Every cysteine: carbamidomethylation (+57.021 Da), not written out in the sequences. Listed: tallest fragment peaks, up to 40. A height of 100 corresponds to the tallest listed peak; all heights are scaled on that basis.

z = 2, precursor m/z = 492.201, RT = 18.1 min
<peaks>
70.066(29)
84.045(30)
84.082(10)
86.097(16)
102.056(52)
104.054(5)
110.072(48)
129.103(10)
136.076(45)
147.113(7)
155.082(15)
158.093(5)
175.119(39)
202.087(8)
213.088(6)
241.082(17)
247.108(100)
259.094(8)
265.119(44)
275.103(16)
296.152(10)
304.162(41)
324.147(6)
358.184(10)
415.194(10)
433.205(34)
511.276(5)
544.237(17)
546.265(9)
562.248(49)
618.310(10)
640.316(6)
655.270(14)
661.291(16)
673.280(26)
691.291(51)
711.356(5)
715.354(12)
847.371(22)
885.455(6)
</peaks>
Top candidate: EYEEEER (99%)
Modified residues: none; Molecular formula: C40H58N10O19; Explained intensity: 56%; Bonds covered: 5 of 6; Protein's organism: Mus musculus
Peak annotations:
m/z 84.045: imm(E-H2O)
m/z 102.056: a1
m/z 136.076: imm(Y)
m/z 158.093: y1-NH3
m/z 175.119: y1
m/z 241.082: internal EE-H2O
m/z 259.094: internal EE
m/z 265.119: a2
m/z 275.103: b2-H2O
m/z 304.162: y2
m/z 415.194: y3-H2O
m/z 433.205: y3
m/z 544.237: y4-H2O
m/z 562.248: y4
m/z 673.280: y5-H2O
m/z 691.291: y5

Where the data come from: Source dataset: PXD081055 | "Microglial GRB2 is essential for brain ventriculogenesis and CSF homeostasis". This one is from Mus musculus. Conditions of this sample: material: whole brain; genotype: wild type (Grb2 fl/fl control). Proteins were digested with trypsin. MS2 spectra: HCD, acquired on Q Exactive Plus.